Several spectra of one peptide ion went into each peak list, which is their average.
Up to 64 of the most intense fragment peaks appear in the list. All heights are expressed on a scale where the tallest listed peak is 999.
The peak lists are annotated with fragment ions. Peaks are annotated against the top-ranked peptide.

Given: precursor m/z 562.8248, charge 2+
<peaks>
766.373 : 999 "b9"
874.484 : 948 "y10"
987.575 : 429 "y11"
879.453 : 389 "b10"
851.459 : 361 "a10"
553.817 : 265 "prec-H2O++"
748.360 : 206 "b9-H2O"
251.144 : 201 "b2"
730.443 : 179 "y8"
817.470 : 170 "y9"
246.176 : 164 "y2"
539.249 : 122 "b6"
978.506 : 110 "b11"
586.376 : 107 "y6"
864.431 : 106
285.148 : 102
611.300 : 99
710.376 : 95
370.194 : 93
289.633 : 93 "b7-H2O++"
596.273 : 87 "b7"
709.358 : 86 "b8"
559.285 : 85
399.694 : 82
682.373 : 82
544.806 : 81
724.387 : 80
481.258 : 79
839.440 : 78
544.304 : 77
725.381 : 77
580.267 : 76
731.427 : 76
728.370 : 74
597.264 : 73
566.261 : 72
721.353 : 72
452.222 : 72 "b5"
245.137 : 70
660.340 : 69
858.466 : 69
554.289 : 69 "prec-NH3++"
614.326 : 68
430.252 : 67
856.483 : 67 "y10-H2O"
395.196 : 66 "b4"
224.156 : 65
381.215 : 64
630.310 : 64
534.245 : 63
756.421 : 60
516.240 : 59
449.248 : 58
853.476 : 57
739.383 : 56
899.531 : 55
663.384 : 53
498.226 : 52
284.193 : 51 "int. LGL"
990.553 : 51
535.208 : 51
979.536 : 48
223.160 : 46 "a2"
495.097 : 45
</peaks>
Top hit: HLGSGSGLGLVK
Assignment confidence: high, 99%
Calculated mass: 1123.6350 Da | Matched intensity: 65% | Backbone bonds with an ion: 11 of 11 | Order not fixed by the main ion series: none

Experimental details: Organism of origin: Zea mays. The peptide ions were fragmented by CID.